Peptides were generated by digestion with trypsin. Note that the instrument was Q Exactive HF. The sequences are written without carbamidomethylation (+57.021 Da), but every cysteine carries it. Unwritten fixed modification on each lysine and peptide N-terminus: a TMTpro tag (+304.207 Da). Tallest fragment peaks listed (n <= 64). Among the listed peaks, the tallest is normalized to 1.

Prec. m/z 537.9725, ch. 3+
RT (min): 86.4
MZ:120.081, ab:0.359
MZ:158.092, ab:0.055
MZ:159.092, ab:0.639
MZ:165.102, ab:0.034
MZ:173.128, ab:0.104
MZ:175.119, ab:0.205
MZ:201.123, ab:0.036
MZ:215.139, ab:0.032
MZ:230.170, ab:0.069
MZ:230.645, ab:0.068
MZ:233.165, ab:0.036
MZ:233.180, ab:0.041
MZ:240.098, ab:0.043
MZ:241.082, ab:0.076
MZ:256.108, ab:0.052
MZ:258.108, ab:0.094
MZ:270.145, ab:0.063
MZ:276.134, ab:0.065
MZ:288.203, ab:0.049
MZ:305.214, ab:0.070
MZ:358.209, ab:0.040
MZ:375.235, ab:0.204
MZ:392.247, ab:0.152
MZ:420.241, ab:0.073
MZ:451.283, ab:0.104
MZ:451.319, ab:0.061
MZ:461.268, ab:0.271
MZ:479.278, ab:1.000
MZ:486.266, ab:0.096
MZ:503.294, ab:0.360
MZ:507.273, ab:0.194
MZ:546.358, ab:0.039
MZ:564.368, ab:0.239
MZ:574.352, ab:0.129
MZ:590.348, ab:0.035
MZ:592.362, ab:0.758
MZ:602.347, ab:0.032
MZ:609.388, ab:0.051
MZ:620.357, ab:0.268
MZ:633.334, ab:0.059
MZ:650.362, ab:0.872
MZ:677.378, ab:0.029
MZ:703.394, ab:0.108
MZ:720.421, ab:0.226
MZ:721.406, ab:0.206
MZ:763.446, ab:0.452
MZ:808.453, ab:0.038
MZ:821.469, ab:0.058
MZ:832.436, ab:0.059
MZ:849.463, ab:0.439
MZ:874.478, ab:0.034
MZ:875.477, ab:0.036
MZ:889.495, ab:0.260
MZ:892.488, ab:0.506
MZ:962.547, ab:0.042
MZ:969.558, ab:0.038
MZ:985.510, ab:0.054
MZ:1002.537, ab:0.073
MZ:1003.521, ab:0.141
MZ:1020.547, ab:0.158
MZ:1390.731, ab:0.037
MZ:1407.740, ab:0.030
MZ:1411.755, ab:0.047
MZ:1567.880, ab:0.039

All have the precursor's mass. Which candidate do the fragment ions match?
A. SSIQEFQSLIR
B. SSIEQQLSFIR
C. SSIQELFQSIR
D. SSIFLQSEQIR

Candidate C.

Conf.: firm, 99%
Assignments:
479.28,b2
650.36,y5
592.36,b3
892.49,y7
763.45,y6
849.46,b5
503.29,y4
120.08,immonium F
461.27,b2-H2O
564.37,a3
720.42,b4
175.12,y1
375.24,y3
1020.55,y8
392.25,b1
1003.52,y8-NH3
574.35,b3-H2O
703.39,b4-NH3
173.13,internal SI-CO
451.28,a2
486.27,y4-NH3
258.11,internal QE
1002.54,y8-H2O
305.21,tag ion
276.13,internal FQ
633.33,y5-NH3
832.44,b5-NH3
821.47,a5
158.09,y1-NH3
288.20,y2
240.10,internal QE-H2O
962.55,b6
358.21,y3-NH3
201.12,internal SI
875.48,y7-H2O isotope
874.48,y7-H2O